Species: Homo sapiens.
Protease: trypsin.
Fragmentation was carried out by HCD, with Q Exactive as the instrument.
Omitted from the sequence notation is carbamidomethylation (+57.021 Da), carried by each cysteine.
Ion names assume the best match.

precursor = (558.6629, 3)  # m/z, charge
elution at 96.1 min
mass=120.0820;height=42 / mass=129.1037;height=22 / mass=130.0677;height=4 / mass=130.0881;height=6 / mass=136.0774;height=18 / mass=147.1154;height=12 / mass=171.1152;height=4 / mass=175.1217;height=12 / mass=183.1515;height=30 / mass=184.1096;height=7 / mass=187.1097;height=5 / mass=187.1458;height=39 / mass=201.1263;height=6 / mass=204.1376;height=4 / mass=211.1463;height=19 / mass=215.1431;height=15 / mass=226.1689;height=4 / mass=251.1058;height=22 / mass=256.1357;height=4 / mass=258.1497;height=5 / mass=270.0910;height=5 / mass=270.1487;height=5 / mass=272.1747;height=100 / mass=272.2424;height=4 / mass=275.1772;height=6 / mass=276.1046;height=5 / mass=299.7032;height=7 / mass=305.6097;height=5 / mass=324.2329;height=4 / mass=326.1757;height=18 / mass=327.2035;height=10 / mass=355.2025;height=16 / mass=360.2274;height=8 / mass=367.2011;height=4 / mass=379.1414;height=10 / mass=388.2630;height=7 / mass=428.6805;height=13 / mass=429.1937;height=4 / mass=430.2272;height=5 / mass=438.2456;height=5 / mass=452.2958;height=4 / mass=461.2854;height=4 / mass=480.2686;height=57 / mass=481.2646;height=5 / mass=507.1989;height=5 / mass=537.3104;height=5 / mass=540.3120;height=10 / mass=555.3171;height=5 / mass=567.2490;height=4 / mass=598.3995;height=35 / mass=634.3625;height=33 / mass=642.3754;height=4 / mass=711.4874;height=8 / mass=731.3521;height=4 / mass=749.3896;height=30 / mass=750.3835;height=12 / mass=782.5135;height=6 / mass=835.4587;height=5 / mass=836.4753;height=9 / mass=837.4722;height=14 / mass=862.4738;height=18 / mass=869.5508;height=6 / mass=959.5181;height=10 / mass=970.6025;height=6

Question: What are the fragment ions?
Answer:
129.1037	y1-H2O
130.0881	y1-NH3
147.1154	y1
187.1458	a2
215.1431	b2
258.1497	y2-NH3
275.1772	y2
299.7032	y5++
388.2630	y3
555.3171	b6-H2O
598.3995	y5
711.4874	y6
782.5135	y7
869.5508	y8
970.6025	y9

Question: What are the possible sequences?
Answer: {"TITSVAMTSALPIIQK": "very high, 99%"}

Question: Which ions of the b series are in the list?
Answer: b2.

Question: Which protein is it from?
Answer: Perilipin-2 (PLIN2, Q99541), residues 56 to 71.

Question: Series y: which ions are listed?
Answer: y1, y2, y3, y5, y6, y7, y8 and y9.